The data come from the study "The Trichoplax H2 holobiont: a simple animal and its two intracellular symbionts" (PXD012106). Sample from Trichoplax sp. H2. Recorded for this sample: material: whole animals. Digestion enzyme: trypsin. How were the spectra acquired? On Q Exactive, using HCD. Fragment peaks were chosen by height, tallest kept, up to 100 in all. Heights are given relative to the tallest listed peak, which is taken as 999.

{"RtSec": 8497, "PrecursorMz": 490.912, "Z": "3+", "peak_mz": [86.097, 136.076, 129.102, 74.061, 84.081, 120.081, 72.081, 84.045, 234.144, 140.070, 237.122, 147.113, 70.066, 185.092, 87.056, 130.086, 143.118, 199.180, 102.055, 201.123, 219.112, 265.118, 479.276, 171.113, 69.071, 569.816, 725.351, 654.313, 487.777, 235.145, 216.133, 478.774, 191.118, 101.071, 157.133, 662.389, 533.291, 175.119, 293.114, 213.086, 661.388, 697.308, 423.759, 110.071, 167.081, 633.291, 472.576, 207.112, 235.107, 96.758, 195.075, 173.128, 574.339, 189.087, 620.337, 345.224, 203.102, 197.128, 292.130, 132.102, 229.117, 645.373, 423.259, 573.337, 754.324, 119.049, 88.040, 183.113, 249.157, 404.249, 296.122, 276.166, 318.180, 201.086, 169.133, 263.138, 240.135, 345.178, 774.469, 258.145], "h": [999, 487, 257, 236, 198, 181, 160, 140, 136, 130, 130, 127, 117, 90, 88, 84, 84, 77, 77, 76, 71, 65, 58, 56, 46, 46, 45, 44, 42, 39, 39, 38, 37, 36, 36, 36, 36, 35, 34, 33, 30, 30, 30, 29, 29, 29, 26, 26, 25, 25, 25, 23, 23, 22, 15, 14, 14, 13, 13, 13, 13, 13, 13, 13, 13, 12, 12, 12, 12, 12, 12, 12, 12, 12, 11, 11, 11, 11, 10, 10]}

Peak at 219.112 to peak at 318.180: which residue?
The separation is 99.068, consistent with valine (V) at residue mass 99.068.

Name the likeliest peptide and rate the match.
1. FAVSNNIAYGAESK | 99%

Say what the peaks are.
[(72.08, "V immonium"), (74.06, "y1(2+)"), (84.05, "E-18 immonium"), (84.08, "K-17 immonium"), (86.10, "L/I immonium"), (87.06, "N immonium"), (102.06, "E immonium"), (120.08, "F immonium"), (129.10, "y1-18"), (130.09, "y1-17"), (136.08, "Y immonium"), (143.12, "int(AV-28)"), (147.11, "y1"), (171.11, "int(AV)"), (191.12, "a2"), (201.09, "int(AE)"), (207.11, "int(AY-28)"), (216.13, "y2-18"), (219.11, "b2"), (234.14, "y2"), (235.11, "int(AY)"), (237.12, "y5-18(2+)"), (240.14, "int(AVS-18)"), (258.15, "int(AVS)"), (292.13, "int(AYG)"), (318.18, "b3"), (345.18, "y3-18"), (633.29, "b6"), (654.31, "y6"), (725.35, "y7")]
Probable co-eluting peptide: ETTYEAIKEAVSK/3 at m/z 490.26, with y4 404.25, y5 533.29, y6 661.39, y7 774.47